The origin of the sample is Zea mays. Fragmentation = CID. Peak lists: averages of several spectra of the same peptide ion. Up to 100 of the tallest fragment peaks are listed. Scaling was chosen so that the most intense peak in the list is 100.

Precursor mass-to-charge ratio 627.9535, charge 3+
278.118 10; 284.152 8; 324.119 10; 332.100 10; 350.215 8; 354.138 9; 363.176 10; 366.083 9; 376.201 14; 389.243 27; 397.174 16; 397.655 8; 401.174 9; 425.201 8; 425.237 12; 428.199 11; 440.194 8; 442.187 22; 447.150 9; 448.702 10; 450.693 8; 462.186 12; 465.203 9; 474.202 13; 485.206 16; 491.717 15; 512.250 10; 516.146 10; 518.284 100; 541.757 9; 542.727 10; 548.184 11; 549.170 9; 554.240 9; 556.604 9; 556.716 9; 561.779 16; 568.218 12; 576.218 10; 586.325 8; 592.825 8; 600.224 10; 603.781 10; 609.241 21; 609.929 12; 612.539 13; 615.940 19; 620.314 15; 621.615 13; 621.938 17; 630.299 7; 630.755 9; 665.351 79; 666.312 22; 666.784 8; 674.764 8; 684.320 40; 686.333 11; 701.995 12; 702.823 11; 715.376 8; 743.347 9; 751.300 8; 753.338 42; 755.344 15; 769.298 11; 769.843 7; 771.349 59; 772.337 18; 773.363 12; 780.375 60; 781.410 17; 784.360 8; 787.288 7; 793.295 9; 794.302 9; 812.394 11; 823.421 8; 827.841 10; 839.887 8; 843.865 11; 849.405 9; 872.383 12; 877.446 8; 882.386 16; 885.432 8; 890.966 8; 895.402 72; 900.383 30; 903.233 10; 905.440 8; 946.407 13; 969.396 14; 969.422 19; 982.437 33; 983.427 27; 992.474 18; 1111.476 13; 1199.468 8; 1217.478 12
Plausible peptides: {"SASHTSLSESDDFELTR": "99%"}
Mods: none | Formula: C77H120N22O33 | Monoisotopic mass: 1880.8388 Da | Explained intensity: 51% | Bond coverage: 8 of 16 | Order not fixed by the main ion series: S1-L7, L15-R17
Ions assigned: 518.284 y4; 665.351 y5; 895.402 y7; 780.375 y6; 771.349 b8; 753.338 b8-H2O; 684.320 b7; 982.437 y8; 900.383 b9; 983.427 y8 M+1; 389.243 y3; 666.312 b7-H2O; 609.241 b12++; 969.422 b10-H2O; 621.938 prec-H2O+++; 485.206 b10-H2O++; 397.174 internal ASHT; 882.386 b9-H2O; 491.717 y8++; 1111.476 y9; 1217.478 b12; 542.727 b11-H2O++; 332.100 internal ESD; 600.224 b12-H2O++; 743.347 a8; 450.693 b9++; 1199.468 b12-H2O